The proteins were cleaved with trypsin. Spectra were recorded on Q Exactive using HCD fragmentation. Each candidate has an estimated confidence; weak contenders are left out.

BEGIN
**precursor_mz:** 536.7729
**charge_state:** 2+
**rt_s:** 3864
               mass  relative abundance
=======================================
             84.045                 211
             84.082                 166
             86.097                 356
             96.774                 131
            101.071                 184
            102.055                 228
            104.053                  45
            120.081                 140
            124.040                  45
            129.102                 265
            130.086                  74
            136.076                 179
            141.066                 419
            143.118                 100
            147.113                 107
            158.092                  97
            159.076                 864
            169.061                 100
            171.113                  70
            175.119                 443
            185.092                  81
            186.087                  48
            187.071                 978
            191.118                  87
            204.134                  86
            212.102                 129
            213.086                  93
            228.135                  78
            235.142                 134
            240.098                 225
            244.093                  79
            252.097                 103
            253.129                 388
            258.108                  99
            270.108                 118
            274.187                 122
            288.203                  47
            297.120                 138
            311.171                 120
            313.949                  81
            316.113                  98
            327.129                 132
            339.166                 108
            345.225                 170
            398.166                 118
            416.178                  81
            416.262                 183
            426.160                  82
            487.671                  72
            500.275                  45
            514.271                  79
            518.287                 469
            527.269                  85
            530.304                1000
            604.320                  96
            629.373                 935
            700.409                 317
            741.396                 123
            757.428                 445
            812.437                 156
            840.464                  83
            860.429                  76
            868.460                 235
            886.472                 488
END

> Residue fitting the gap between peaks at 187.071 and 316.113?
A difference of 129.042 is observed; it matches threonine (T) with formylation, residue mass 129.043.

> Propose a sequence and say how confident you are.
- GET[+27.9949]GAVNAAVR 90%

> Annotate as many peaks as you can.
84.05,E-H2O immonium
102.06,E immonium
143.12,int AV-CO
158.09,y1-NH3
159.08,a2
169.06,b2-H2O
171.11,int AV
175.12,y1
186.09,int NA
187.07,b2
228.14,int GAV
240.10,int T[+27.9949]GA-H2O
258.11,int T[+27.9949]GA
274.19,y2
316.11,b3
345.23,y3
416.26,y4
426.16,b5-H2O
530.30,y5
629.37,y6
700.41,y7
757.43,y8
868.46,y9-H2O
886.47,y9

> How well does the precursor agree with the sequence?
The error is +0.3 ppm relative to the theoretical m/z of 536.7727.

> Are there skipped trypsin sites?
It has none.

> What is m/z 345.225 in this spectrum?
m/z 345.225, ion y3, the last 3 residues (AVR), charge 1+.

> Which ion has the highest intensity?
The ion y5 gives the peak at m/z 530.304; it corresponds to the last 5 residues (NAAVR), charge 1+.